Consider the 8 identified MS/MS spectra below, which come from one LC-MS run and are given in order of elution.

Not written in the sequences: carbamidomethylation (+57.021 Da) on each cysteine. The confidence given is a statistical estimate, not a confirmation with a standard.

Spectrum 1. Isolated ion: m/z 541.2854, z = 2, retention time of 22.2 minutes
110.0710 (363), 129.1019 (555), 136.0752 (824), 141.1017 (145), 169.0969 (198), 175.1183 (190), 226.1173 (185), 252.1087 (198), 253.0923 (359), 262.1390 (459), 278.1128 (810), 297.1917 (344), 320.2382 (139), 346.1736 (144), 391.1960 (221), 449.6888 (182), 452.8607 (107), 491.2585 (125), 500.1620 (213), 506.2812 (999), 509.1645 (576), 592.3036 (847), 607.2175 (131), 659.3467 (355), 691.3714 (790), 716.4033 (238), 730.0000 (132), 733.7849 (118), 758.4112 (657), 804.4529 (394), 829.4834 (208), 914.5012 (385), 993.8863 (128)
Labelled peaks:
175.1183  y1 +R
491.2585  y4 +SQT
592.3036  y5 +T
691.3714  y6 +V
804.4529  y7 +L
278.1128  b2 +YN
391.1960  b3 +L
136.0752  imm. Y
Peptide call: YNLVTSQTR [0.99]

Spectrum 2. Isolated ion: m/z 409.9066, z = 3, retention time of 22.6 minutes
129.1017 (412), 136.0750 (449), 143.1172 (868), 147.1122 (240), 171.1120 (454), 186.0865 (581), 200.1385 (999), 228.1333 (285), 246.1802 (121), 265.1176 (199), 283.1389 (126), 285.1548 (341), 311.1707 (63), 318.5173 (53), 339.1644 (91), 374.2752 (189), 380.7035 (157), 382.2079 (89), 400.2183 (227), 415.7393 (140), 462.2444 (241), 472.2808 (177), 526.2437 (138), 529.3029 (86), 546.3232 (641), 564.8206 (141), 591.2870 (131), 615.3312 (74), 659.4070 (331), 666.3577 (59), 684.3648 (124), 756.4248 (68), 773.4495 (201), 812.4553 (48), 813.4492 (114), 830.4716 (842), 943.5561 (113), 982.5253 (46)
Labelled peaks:
147.1122  y1 +K
246.1802  y2 +V
374.2752  y3 +K
546.3232  y5 +GD
659.4070  y6 +L
773.4495  y7 +N
830.4716  y8 +G
415.7393  y8++
943.5561  y9 +L
472.2808  y9++
529.3029  y10++ +N
564.8206  y11++ +A
171.1120  b2 +VA
285.1548  b3 +N
982.5253  b10
129.1017  y1-H2O
756.4248  y7-NH3
812.4553  y8-H2O
813.4492  y8-NH3
143.1172  a2
186.0865  int(AN)
200.1385  int(NL-CO)
228.1333  int(NL)
400.2183  int(GDKV)
Peptide call: VANLGNLGDKVK [0.99]

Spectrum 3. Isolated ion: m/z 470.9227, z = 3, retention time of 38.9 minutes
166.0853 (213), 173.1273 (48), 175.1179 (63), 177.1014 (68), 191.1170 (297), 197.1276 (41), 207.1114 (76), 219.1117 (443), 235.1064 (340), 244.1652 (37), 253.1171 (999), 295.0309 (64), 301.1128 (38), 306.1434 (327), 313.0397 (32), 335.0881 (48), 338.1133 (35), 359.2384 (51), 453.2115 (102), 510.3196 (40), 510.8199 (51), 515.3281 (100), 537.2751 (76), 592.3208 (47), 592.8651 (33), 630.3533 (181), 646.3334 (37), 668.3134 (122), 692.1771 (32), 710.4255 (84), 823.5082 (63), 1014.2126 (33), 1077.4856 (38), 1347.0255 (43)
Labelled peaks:
175.1179  y1 +R
359.2384  y3 +AL
515.3281  y5 +GV
630.3533  y6 +D
537.2751  b5
668.3134  b6 +M
Peptide call: SHVVNMLDGVALR [0.90]

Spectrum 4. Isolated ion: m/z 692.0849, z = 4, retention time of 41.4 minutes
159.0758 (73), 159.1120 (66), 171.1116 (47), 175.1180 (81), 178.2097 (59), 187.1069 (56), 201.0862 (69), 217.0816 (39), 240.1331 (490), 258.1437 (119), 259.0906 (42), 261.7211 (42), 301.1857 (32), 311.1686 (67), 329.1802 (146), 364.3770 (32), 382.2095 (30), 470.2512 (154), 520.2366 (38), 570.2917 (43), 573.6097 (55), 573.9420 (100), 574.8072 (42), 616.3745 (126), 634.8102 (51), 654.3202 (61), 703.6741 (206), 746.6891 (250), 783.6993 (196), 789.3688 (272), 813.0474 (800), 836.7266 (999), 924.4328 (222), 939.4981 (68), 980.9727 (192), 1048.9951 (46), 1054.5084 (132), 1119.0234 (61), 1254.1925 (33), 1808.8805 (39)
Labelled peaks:
175.1180  y1 +R
616.3745  y5
939.4981  y8 +HAD
470.2512  y8++
570.2917  y10++ +AE
634.8102  y11++ +E
573.6097  y15+++
924.4328  y16++ +E
980.9727  y17++ +L
654.3202  y17+++
1054.5084  y18++ +F
1119.0234  y19++ +E
789.3688  y20+++ +E
813.0474  y21+++ +A
836.7266  y22+++ +A
159.0758  b2 +AS
258.1437  b3 +V
329.1802  b4 +A
240.1331  b3-H2O
311.1686  b4-H2O
382.2095  b5-H2O
301.1857  a4
159.1120  int(SV-CO)
171.1116  int(VA)
187.1069  int(SV)
201.0862  int(AE)
259.0906  int(EE)
573.9420  y15+++ M+1
Peptide call: ASVAAEEFLEHANQEAEHADKLAER [0.99]

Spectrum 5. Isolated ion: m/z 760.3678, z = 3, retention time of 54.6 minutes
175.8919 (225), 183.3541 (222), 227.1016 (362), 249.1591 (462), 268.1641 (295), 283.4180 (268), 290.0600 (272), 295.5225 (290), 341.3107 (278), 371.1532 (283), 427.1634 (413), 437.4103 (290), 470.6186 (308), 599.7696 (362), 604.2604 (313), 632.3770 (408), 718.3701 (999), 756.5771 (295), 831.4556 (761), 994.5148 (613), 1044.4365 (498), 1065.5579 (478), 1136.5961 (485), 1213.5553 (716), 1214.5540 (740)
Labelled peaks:
718.3701  y7
831.4556  y8 +L
994.5148  y9 +Y
1065.5579  y10 +A
1136.5961  y11 +A
1044.4365  b11
1214.5540  b13 +VA
227.1016  int(PE)
371.1532  int(SPEG)
Peptide call: GDKGMNASPEGVAAYLSENAGKL [0.90]

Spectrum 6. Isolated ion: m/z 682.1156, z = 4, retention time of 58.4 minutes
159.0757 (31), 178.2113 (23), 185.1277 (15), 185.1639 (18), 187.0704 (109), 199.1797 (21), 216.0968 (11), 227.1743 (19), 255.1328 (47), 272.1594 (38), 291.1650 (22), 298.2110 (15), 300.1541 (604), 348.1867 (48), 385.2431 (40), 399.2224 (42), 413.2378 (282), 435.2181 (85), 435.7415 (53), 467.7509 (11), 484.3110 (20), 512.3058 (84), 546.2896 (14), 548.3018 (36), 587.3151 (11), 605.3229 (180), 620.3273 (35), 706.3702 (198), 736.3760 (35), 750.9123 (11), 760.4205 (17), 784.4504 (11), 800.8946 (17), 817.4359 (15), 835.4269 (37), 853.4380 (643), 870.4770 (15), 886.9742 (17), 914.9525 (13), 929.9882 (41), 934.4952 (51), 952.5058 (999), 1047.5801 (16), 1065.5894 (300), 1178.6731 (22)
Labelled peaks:
870.4770  y7
435.7415  y7++
736.3760  y13++
800.8946  y14++ +E
914.9525  y16++ +DL
216.0968  b2 +TN
784.4504  b7
Peptide call: TNLDKLVIDLETNGTLDPEEAIRR [0.90]
Another precursor seems to contribute: DALIVFTGLSGSGK (2+, m/z 682.87): b2 187.0704, y3 291.1650, b3 300.1541, y4 348.1867, b4 413.2378, y5 435.2181, b5 512.3058, y6 548.3018, y7 605.3229, y8 706.3702, b7 760.4205, y9 853.4380, y10 952.5058, y11 1065.5894, y12 1178.6731

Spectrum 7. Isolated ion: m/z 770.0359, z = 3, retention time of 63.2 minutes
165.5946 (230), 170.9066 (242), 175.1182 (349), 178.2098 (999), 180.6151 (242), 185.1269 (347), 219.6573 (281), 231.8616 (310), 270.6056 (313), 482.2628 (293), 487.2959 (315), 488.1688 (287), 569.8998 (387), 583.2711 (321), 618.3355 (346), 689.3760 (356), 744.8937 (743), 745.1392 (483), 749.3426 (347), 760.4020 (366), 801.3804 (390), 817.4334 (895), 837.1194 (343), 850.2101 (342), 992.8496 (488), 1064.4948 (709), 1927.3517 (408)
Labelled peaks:
175.1182  y1 +R
487.2959  y5
618.3355  y6 +M
689.3760  y7 +A
760.4020  y8 +A
817.4334  y9 +G
1064.4948  y11 +SC
801.3804  b7
Peptide call: LMQEEGILCGISCGAAMAAAVR [0.90]

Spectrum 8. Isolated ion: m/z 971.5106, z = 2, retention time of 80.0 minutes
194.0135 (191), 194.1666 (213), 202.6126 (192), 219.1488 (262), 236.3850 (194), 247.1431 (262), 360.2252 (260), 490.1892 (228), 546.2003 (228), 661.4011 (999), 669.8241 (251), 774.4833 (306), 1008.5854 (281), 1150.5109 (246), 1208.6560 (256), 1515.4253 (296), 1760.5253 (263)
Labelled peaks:
661.4011  y5
774.4833  y6 +L
1008.5854  y8 +SF
1208.6560  y10 +AE
247.1431  b2 +VF
360.2252  b3 +I
1150.5109  b10-H2O
219.1488  a2
Peptide call: VFIMDQAESFLPLYLR [0.90]

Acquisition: The enzyme used for digestion was trypsin. The fragmentation method was HCD, and the measurements were made on Orbitrap Fusion Lumos.